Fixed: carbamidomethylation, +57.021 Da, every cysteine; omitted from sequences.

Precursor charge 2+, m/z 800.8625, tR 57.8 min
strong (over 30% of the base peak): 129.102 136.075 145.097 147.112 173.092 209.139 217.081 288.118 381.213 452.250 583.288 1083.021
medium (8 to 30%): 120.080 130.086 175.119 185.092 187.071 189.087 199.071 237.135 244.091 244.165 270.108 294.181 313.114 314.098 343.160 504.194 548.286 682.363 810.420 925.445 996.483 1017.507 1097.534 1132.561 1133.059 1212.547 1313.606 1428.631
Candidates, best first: {"TADTDTADQVMASFK": "firm"}
PTMs: none | Theoretical neutral mass: 1599.7087 Da | Protein match: Alpha-actinin-1 (ACTN1, P12814) | Species: Homo sapiens | Residues the ladder does not order: T1-A2
Peak identities: 147.11 is y1 | 294.18 is y2 | 381.21 is y3 | 452.25 is y4 | 583.29 is y5 | 682.36 is y6 | 810.42 is y7 | 925.45 is y8 | 996.48 is y9 | 1097.53 is y10 | 1212.55 is y11 | 1313.61 is y12 | 1428.63 is y13 | 173.09 is b2 | 288.12 is b3 | 504.19 is b5 | 129.10 is y1-18 | 130.09 is y1-17 | 270.11 is b3-18 | 145.10 is a2 | 187.07 is int AD | 189.09 is int DT-28 | 199.07 is int DT-18 | 217.08 is int DT | 244.09 is int DQ | 343.16 is int DQV | 120.08 is Imm-F

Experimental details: Source organism: Homo sapiens. The sample: clinical group: rheumatoid arthritis; material: CD56+ NK cells; method: LC-MS/MS Q Exactive. Fragmentation technique: HCD.